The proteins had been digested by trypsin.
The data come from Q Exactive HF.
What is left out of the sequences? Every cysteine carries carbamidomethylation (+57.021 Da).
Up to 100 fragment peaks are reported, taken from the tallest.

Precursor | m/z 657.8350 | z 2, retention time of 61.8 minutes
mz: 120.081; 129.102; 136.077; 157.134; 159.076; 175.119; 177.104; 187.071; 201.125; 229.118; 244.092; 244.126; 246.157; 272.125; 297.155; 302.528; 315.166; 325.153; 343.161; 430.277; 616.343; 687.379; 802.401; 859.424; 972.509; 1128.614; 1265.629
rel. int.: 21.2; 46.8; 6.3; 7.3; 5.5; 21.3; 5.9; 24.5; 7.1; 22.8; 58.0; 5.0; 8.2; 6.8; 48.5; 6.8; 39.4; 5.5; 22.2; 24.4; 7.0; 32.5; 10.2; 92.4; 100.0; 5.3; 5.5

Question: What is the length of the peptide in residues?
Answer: Number of residues: 14.

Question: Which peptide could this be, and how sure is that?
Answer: ADGVLGDAADLAAR
Estimated probability: 99%

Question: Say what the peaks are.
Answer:
175.119 y1
246.157 y2
430.277 y4
616.343 y6
687.379 y7
802.401 y8
859.424 y9
972.509 y10
1128.614 y12
187.071 b2
244.092 b3
343.161 b4
325.153 b4-H2O
159.076 a2
315.166 a4
201.125 int(DL-CO)
229.118 int(DL)
272.125 int(DGV)

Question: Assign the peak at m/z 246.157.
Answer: The m/z 246.157 peak is y2, meaning the last 2 residues (AR), charge 1+.

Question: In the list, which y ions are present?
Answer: y1, y2, y4, y6, y7, y8, y9, y10 and y12.

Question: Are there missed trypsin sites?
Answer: There are none.

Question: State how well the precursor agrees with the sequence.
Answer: The calculated m/z equals 657.8360; accordingly, the error equals -1.6 ppm.